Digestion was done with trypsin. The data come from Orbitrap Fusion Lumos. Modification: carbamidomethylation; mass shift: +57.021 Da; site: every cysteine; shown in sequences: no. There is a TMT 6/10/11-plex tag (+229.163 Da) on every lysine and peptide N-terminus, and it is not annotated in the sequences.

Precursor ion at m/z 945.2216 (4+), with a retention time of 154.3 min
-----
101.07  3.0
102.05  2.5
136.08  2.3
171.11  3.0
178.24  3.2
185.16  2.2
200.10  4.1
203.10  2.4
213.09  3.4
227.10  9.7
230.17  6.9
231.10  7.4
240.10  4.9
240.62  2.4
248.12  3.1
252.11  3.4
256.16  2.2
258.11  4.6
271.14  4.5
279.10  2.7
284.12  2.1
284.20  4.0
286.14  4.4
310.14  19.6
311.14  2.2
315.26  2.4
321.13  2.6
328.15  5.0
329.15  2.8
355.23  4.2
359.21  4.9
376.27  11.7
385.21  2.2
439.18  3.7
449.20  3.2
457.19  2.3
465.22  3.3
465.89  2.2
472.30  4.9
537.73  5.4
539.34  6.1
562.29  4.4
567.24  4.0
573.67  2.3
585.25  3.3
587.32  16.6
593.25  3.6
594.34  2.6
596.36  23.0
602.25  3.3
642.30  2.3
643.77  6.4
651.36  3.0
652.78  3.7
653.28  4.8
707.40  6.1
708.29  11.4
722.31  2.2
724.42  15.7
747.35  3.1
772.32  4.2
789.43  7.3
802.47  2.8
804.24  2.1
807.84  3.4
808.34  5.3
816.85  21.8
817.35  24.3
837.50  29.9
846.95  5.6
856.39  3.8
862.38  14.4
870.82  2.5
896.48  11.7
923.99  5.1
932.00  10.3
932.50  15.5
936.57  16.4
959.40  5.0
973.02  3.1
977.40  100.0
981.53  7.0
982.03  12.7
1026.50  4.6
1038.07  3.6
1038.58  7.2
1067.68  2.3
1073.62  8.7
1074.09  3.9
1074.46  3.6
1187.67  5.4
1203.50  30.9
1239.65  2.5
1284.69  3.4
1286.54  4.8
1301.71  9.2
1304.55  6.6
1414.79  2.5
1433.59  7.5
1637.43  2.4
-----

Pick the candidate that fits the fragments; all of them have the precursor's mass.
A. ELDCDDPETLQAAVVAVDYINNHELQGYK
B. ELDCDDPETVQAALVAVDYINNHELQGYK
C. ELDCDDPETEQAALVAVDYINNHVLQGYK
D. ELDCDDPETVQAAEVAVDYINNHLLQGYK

The answer is C. b and y ions matched to peaks: 14 for A, 14 for B, 28 for C and 14 for D.

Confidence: firm
Peak labels:
y1	376.27
y2	539.34
y3	596.36
y4	724.42
y5	837.50
y6	936.57
y7	1073.62
y8	1187.67
y8(2+)	594.34
y9	1301.71
y9(2+)	651.36
y10	1414.79
y11(2+)	789.43
y12(2+)	846.95
y13(2+)	896.48
y14(2+)	932.00
y15(2+)	981.53
y16(2+)	1038.07
b1	359.21
b2	472.30
b3	587.32
b4	747.35
b5	862.38
b6	977.40
b7	1074.46
b8	1203.50
b9	1304.55
b10	1433.59
y4-NH3	707.40
y9-NH3	1284.69
y15-NH3(2+)	973.02
b6-H2O	959.40
b9-H2O	1286.54
int(VA)	171.11
int(QA)	200.10
int(ET-CO)	203.10
int(DP)	213.09
int(PE)	227.10
int(ET)	231.10
int(EQ-H2O)	240.10
int(NH)	252.11
int(AAL)	256.16
int(EQ)	258.11
int(QAA)	271.14
int(DY)	279.10
int(ALV)	284.20
int(AVD)	286.14
int(PET-H2O)	310.14
int(PET)	328.15
int(EQA)	329.15
int(AALV)	355.23
int(VAVD)	385.21
int(AVDY)	449.20
int(PETE)	457.19
int(NNHV)	465.22
int(PETEQ)	585.25
imm Q	101.07
imm E	102.05
imm Y	136.08
cleaved tag	230.17
y14(2+)+i	932.50
y15(2+)+i	982.03
y16(2+)+i	1038.58